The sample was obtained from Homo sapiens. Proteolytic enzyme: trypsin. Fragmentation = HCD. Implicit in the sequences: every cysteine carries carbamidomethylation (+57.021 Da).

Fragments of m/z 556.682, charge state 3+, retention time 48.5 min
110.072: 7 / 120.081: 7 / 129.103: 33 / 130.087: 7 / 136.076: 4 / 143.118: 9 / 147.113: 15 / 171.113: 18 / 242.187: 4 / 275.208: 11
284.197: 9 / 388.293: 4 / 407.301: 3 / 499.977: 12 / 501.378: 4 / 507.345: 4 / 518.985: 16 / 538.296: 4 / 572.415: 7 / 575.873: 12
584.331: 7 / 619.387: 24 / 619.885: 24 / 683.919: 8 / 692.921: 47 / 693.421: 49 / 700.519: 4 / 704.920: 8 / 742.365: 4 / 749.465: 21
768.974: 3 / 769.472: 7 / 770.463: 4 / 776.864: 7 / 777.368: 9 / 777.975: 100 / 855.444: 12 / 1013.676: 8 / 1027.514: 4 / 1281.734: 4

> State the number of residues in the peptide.
Its length is 15 residues.

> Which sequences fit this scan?
IGLFSHAEIKAIIKK - 0.99

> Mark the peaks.
110.072,imm. H
120.081,imm. F
129.103,y1-18
130.087,y1-17
143.118,a2
147.113,y1
171.113,b2
242.187,IK internal
275.208,y2
284.197,b3
388.293,y3
407.301,y7^2
499.977,y13^3
501.378,y4
507.345,y9^2
518.985,y14^3
572.415,y5
575.873,y10^2
584.331,b11^2
619.387,y11^2
619.885,y11^2 M+1
683.919,y12-18^2
692.921,y12^2
693.421,y12^2 M+1
700.519,y6
749.465,y13^2
768.974,y14-18^2
777.975,y14^2
855.444,b8
1013.676,y9